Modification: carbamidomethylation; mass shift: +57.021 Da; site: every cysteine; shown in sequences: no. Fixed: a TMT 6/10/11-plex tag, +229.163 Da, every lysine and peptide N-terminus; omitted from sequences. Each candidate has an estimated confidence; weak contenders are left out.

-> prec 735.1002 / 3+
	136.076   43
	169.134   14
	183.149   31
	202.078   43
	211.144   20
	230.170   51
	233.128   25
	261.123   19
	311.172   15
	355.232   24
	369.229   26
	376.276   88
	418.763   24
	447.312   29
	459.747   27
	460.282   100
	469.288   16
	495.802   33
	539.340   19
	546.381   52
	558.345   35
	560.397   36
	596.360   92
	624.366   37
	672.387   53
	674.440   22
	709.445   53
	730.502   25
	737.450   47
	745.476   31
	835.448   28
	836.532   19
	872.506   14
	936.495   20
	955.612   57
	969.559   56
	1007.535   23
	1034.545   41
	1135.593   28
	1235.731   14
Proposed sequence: NTINYTAQLPLAQGIK, near certain, 99%
Monoisotopic mass: 2202.2778 Da; Precursor error: +0.4 ppm; Matched intensity: 37%; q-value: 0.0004; Measured neutral mass: 2202.279 Da
Peak labels: 136.076 = imm(Y); 230.170 = cleaved tag; 376.276 = y1; 546.381 = y3; 558.345 = b3; 672.387 = b4; 674.440 = y4; 745.476 = y5; 835.448 = b5; 936.495 = b6; 955.612 = y7; 1007.535 = b7; 1135.593 = b8

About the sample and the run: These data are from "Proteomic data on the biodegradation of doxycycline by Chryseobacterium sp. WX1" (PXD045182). The specimen is from Chryseobacterium sp. P567. Peptides were generated by digestion with trypsin. Spectra from Orbitrap Exploris 480, fragmentation method HCD.